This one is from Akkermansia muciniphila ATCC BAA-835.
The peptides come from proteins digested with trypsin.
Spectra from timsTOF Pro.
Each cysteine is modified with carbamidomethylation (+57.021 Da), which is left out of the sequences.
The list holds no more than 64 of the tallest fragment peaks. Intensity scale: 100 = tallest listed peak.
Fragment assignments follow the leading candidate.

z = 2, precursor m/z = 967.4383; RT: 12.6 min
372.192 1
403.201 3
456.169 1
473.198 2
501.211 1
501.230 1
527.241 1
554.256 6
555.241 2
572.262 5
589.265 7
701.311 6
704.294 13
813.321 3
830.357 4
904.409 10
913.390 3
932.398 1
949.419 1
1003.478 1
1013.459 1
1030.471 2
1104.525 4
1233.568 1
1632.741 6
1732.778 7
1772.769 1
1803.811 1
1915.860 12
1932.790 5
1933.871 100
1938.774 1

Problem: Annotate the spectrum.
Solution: 403.201 is y4+; 456.169 is b5-NH3+; 473.198 is b5+; 554.256 is b6-H2O+; 555.241 is b6-NH3+; 572.262 is b6+; 589.265 is y6+; 701.311 is b7+; 704.294 is y7+; 813.321 is b8-NH3+; 830.357 is b8+; 904.409 is y9+; 913.390 is b9-H2O+; 1003.478 is y10+; 1030.471 is b10+; 1104.525 is y11+; 1233.568 is y12+; 1632.741 is y16+; 1933.871 is p+

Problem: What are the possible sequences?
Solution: EATGNVEETVSIDGEGNGR, probability 0.99

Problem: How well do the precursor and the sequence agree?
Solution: Against the calculated m/z of 967.4403, the error is -2.1 ppm.

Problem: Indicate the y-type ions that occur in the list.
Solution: y4, y6, y7, y9, y10, y11, y12 and y16.